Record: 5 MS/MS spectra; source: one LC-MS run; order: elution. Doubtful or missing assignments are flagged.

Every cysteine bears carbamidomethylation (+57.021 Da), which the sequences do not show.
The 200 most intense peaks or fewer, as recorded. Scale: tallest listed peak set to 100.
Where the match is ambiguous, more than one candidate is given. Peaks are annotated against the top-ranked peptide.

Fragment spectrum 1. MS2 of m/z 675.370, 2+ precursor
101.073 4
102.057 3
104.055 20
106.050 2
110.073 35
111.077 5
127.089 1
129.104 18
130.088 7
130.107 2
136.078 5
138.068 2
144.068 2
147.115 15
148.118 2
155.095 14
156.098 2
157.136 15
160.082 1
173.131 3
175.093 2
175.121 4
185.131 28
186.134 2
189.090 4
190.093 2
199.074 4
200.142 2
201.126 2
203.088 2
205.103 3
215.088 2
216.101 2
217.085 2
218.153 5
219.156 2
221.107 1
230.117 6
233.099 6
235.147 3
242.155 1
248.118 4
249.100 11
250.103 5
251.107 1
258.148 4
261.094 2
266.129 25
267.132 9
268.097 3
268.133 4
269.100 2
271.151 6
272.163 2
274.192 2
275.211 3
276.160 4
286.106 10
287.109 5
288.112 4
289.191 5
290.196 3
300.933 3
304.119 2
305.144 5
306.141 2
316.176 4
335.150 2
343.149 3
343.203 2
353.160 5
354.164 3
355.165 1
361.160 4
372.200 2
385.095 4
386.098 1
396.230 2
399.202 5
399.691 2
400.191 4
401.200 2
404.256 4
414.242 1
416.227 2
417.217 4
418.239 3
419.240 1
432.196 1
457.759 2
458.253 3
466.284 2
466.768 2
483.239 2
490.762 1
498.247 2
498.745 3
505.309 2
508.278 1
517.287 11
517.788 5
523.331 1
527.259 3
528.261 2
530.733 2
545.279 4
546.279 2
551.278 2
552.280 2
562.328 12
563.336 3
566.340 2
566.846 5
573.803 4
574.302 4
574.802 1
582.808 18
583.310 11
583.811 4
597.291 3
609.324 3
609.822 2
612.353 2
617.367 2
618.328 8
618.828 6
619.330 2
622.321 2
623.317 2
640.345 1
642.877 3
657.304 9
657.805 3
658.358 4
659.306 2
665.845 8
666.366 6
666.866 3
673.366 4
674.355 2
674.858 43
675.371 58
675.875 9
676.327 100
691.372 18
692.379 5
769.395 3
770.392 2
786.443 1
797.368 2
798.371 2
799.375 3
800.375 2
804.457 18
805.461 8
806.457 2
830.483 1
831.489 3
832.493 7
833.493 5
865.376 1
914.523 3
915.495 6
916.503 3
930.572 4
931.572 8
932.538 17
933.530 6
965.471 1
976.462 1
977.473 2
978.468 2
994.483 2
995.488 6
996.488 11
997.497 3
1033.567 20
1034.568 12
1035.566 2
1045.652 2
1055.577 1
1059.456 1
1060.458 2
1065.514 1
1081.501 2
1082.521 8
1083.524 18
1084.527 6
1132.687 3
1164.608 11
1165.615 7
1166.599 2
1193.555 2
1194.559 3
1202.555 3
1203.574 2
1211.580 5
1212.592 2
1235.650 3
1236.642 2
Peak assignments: 101.073 Q immonium; 102.057 E immonium; 104.055 M immonium; 129.104 y1-H2O; 130.088 y1-NH3; 130.107 y1-H2O M+1; 147.115 y1; 148.118 y1 M+1; 157.136 a2; 185.131 b2; 186.134 b2 M+1; 258.148 y2-H2O; 276.160 y2; 316.176 b3; 343.149 int MTQ-H2O; 343.203 int TQI; 361.160 int MTQ; 404.256 y3; 432.196 int AMTQ; 457.759 y8-H2O^2; 458.253 y8-NH3^2; 466.768 y8^2; 505.309 y4; 508.278 y9-H2O^2; 517.287 y9^2; 517.788 y9^2 M+1; 545.279 b5; 546.279 b5 M+1; 562.328 y5; 563.336 y5 M+1; 573.803 y10-H2O^2; 574.302 y10-H2O^2 M+1; 574.802 y10-H2O^2 M+2; 582.808 y10^2; 583.310 y10^2 M+1; 583.811 y10^2 M+2; 609.324 y11-H2O^2; 609.822 y11-H2O^2 M+1; 618.328 y11^2; 618.828 y11^2 M+1; 619.330 y11^2 M+2; 673.366 y6-H2O; 691.372 y6; 692.379 y6 M+1; 769.395 b7-H2O; 770.392 b7-H2O M+1; 786.443 y7-H2O; 804.457 y7; 805.461 y7 M+1; 915.495 y8-NH3; 916.503 y8-NH3 M+1; 1033.567 y9; 1034.568 y9 M+1; 1035.566 y9 M+2; 1055.577 b10-H2O; 1164.608 y10; 1165.615 y10 M+1; 1235.650 y11
Peptide: LAMTQIEGTKEK picked at isotope +1 (prob. 99%)
Mods: none; Molecular formula: C57H101N15O20S; Share of listed intensity explained: 34%; Cleavages seen: 11 of 11; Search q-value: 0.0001

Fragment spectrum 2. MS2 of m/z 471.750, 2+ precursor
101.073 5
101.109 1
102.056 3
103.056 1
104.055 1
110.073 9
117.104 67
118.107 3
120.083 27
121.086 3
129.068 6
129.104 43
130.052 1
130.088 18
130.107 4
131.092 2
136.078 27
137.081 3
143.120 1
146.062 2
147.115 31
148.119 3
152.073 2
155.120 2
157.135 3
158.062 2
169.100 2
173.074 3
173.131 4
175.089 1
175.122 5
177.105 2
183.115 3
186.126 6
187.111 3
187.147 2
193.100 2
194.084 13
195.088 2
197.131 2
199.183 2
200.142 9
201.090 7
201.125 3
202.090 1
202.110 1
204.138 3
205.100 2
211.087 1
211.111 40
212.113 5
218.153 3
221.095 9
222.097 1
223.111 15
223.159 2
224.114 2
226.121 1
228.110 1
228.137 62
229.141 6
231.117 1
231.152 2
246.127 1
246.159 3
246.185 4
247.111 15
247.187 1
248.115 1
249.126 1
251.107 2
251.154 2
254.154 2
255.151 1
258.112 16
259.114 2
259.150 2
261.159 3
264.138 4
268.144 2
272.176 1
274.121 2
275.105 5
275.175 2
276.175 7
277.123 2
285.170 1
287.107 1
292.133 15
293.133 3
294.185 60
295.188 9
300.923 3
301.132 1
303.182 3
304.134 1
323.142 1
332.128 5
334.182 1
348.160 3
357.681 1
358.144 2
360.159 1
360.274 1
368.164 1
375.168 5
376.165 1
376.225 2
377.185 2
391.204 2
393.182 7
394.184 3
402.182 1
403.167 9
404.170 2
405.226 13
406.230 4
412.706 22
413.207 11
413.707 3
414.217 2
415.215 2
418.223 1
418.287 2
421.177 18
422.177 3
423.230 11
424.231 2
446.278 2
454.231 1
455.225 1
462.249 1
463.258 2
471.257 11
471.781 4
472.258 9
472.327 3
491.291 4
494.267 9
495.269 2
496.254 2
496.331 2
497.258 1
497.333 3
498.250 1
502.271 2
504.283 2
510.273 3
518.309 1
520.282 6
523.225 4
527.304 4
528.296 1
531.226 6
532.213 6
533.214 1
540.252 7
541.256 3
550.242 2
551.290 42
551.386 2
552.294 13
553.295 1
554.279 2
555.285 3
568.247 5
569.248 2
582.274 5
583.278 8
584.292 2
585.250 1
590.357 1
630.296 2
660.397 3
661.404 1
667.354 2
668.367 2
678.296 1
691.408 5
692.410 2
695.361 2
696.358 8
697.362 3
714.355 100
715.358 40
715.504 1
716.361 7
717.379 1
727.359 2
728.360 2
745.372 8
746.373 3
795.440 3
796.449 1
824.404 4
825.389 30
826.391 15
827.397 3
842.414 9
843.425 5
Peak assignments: 101.073 Q immonium; 101.109 K immonium; 102.056 E immonium; 120.083 F immonium; 121.086 F immonium M+1; 129.068 int GA; 129.104 y1-H2O; 130.088 y1-NH3; 130.107 y1-H2O M+1; 131.092 y1-NH3 M+1; 136.078 Y immonium; 137.081 Y immonium M+1; 147.115 y1; 148.119 y1 M+1; 193.100 int YG-CO; 200.142 a2; 201.090 int AE; 211.111 b2-NH3; 212.113 b2-NH3 M+1; 221.095 int YG; 222.097 int YG M+1; 228.137 b2; 229.141 b2 M+1; 249.126 int EF-CO; 258.112 int GAE; 259.114 int EF-H2O; 264.138 int QY-CO; 276.175 y2-H2O; 277.123 int EF; 292.133 int QY; 293.133 int QY M+1; 294.185 y2; 295.188 y2 M+1; 348.160 int AEF; 357.681 y6^2; 391.204 b3; 412.706 y7-H2O^2; 413.207 y7-H2O^2 M+1; 413.707 y7-H2O^2 M+2; 421.177 int YGAE; 422.177 int YGAE M+1; 423.230 y3; 424.231 y3 M+1; 494.267 y4; 495.269 y4 M+1; 551.290 y5; 552.294 y5 M+1; 553.295 y5 M+2; 630.296 b6-H2O; 714.355 y6; 715.358 y6 M+1; 716.361 y6 M+2; 824.404 y7-H2O; 825.389 y7-NH3; 826.391 y7-NH3 M+1; 827.397 y7-NH3 M+2; 842.414 y7; 843.425 y7 M+1
Peptide: VQYGAEFK picked at isotope +1 (prob. 99%)
Mods: none; Molecular formula: C44H64N10O13; Share of listed intensity explained: 62%; Cleavages seen: 7 of 7; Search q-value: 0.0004

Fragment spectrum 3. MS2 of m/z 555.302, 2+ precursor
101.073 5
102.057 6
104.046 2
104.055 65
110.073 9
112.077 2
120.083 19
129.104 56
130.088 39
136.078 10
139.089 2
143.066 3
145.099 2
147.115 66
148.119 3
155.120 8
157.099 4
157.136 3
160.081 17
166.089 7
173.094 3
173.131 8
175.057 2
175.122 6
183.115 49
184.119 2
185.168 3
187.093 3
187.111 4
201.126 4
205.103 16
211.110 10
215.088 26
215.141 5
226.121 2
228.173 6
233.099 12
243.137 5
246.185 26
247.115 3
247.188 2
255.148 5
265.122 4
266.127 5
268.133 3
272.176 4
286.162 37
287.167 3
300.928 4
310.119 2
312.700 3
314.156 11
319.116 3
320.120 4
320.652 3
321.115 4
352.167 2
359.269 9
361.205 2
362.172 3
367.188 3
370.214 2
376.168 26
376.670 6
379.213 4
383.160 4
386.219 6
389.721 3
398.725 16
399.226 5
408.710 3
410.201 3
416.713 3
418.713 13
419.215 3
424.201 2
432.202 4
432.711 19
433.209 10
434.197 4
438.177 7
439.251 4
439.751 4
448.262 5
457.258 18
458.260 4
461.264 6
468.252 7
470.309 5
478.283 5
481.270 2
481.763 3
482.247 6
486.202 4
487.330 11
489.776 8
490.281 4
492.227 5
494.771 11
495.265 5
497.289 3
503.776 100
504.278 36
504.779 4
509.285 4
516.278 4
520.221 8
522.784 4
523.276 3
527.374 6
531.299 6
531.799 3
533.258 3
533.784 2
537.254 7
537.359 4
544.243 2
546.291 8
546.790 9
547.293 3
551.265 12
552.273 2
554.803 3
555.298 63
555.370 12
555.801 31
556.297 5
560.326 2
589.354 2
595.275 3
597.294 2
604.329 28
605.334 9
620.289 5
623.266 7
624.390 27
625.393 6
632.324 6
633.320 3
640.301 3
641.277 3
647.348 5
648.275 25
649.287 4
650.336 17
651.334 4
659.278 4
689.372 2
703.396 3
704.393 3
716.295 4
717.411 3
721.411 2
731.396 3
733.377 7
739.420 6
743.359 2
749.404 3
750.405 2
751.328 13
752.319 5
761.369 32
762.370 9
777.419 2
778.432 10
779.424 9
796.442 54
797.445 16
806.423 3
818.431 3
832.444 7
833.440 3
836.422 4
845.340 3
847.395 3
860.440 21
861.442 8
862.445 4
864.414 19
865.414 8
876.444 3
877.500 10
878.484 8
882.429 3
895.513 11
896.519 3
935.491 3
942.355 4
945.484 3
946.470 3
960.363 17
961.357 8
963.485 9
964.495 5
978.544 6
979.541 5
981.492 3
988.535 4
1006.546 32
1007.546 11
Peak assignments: 104.055 M immonium; 120.083 F immonium; 129.104 y1-H2O; 130.088 y1-NH3; 147.115 y1; 148.119 y1 M+1; 228.173 y2-H2O; 246.185 y2; 247.188 y2 M+1; 367.188 b6^2; 424.201 b7-NH3^2; 432.711 b7^2; 433.209 b7^2 M+1; 482.247 b8^2; 520.221 b4-NH3; 537.254 b4; 546.291 prec-H2O^2; 546.790 prec-NH3^2; 547.293 prec-NH3^2 M+1; 555.298 prec^2; 555.801 prec^2 M+1; 556.297 prec^2 M+2; 620.289 b5; 703.396 y6-NH3; 733.377 b6; 836.422 a7; 847.395 b7-NH3; 864.414 b7; 865.414 b7 M+1; 935.491 a8; 945.484 b8-H2O; 946.470 b8-NH3; 963.485 b8; 964.495 b8 M+1; 981.492 y8
Peptide: KCTFT(-h2o)IMVK (prob. 75%); else KCT(-h2o)FTIMVK (prob. 10%)
The doubt is over which residue is modified.

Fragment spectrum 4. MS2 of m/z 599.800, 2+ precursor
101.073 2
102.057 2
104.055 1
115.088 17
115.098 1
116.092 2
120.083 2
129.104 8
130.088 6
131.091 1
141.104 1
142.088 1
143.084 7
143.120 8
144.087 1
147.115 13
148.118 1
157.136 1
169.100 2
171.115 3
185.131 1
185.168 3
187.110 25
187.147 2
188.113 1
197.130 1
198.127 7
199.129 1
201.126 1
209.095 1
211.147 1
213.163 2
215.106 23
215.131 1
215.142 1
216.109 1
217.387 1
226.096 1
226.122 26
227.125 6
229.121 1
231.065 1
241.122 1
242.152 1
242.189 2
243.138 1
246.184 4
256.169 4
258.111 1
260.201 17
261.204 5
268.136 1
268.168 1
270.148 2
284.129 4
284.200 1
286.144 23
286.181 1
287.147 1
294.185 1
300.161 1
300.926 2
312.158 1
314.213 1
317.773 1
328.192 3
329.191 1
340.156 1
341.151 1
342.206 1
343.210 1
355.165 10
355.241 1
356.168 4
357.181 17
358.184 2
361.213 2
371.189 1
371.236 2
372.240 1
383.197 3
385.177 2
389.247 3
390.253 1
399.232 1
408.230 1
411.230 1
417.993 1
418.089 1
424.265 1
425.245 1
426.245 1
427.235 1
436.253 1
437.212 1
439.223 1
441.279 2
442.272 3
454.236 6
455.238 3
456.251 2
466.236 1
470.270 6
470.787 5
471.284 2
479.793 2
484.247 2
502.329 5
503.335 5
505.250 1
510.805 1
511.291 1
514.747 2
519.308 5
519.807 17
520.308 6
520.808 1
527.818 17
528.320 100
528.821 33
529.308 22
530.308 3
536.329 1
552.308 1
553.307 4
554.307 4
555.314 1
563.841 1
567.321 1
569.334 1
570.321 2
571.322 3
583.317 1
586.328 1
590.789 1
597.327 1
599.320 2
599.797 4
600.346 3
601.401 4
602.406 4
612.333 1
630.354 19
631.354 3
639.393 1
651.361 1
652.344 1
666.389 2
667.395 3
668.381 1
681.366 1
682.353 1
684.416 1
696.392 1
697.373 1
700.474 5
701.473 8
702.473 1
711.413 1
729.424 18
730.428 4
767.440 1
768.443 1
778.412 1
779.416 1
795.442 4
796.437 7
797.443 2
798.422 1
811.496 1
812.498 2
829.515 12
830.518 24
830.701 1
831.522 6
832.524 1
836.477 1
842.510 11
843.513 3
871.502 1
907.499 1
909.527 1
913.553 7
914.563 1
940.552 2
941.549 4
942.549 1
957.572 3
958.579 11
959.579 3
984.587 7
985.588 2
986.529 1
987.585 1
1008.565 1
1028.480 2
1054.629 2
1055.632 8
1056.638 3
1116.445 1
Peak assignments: 120.083 F immonium; 129.104 y1-H2O; 130.088 y1-NH3; 131.091 y1-NH3 M+1; 143.120 a2; 147.115 y1; 148.118 y1 M+1; 171.115 b2; 268.136 b3-H2O; 286.144 b3; 287.147 b3 M+1; 294.185 y2; 408.230 y3; 514.747 y8^2; 536.329 y4; 590.789 prec-H2O^2; 599.797 prec^2; 651.361 y5; 798.422 y6; 1028.480 y8
Peptide: GLDDFDKNFK (prob. 45%)

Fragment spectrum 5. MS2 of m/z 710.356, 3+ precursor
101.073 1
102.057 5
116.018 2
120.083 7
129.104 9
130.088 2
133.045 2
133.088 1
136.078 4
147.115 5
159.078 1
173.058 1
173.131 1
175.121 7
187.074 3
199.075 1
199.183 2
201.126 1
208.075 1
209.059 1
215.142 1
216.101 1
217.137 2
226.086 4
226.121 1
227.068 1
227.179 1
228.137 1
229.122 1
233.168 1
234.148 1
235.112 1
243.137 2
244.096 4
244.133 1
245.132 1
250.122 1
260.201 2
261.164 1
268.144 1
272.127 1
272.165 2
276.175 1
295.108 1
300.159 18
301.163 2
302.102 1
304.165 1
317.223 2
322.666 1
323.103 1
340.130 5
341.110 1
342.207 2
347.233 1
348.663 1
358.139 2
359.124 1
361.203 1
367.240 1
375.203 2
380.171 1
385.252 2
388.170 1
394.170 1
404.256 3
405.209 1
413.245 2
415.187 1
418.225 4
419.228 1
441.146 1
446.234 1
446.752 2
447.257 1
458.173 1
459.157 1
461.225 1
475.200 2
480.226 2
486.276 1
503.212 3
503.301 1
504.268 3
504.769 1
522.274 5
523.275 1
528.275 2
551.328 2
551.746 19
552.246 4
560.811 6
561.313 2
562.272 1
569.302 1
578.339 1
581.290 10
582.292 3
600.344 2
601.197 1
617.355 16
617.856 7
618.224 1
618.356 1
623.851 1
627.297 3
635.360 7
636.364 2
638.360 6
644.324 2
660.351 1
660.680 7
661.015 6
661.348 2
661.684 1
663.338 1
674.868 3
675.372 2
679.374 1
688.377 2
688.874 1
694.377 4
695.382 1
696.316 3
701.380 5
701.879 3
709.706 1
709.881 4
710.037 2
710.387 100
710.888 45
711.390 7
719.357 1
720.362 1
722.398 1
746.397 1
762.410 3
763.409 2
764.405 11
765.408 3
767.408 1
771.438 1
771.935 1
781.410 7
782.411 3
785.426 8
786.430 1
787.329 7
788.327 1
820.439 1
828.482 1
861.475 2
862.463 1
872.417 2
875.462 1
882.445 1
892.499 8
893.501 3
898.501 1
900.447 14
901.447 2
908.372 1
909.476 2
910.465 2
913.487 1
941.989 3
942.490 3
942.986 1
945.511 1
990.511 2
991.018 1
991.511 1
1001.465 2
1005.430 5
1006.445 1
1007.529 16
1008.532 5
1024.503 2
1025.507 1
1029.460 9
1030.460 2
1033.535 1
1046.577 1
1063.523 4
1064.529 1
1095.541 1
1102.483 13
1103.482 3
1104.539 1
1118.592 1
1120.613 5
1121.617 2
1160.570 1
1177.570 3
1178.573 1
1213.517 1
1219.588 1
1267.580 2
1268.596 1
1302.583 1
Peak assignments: 101.073 Q immonium; 120.083 F immonium; 133.045 C(cam) immonium; 136.078 Y immonium; 175.121 y1; 276.175 b2; 361.203 y2; 418.225 y3; 419.228 y3 M+1; 446.234 y7-H2O^2; 486.276 b4-NH3; 503.301 b4; 581.290 y4; 582.292 y4 M+1; 663.338 b5; 694.377 y5; 695.382 y5 M+1; 762.410 b6; 763.409 b6 M+1; 781.410 y6; 782.411 y6 M+1; 861.475 b7; 909.476 y7; 1024.503 y8; 1025.507 y8 M+1; 1033.535 b9; 1064.529 prec^2; 1095.541 y9; 1219.588 b11; 1267.580 y11
Peptide: FKNLCVVGDADQSIYGWR picked at isotope +1 (prob. 90%)
Mods: only the fixed ones; Molecular formula: C95H142N26O28S; Share of listed intensity explained: 11%; Cleavages seen: 14 of 17; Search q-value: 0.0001

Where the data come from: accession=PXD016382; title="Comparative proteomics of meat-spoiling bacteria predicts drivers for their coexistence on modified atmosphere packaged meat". Sample details: material: bacterial cells; medium: meat simulation medium; time: exponential growth phase. Proteolysis: trypsin. For these measurements the instrument was Q Exactive HF-X and fragmentation was done by HCD.